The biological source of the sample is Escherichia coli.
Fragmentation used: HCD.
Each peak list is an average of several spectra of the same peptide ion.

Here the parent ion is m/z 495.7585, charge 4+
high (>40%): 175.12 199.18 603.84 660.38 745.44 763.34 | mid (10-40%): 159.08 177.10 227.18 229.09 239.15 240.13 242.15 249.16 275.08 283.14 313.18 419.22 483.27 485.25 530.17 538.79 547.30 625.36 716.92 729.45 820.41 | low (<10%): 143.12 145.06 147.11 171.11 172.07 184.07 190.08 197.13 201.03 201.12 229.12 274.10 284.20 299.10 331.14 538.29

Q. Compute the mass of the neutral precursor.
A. 1979.005 Da, obtained as 4 × (m/z − 1.00728).

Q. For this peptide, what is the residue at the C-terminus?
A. Arginine (R)

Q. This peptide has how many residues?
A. Residues: 17.

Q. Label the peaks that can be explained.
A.
| m/z | ion |
|---|---|
| 175.12 | y1 |
| 625.36 | y4 |
| 313.18 | y4²⁺ |
| 419.22 | y6²⁺ |
| 483.27 | y7²⁺ |
| 547.30 | y8²⁺ |
| 603.84 | y9²⁺ |
| 660.38 | y10²⁺ |
| 716.92 | y11²⁺ |
| 745.44 | y12²⁺ |
| 159.08 | b2 |
| 274.10 | b3 |
| 820.41 | y6-NH3 |
| 538.29 | y8-H2O²⁺ |
| 538.79 | y8-NH3²⁺ |
| 530.17 | b6-H2O |
| 143.12 | internal-GL-CO |
| 171.11 | internal-GL |
| 199.18 | internal-LL-CO |
| 227.18 | internal-LL |
| 242.15 | internal-LQ |
| 275.08 | internal-GC(cam)G |
| 284.20 | internal-GLL |
| 331.14 | internal-C(cam)GL |

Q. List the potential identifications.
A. TGDGC(cam)GLLLQKPDRFFR - 0.99

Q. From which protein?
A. Glutamate synthase [NADPH] large chain (gltB, P09831), residues 51 to 67.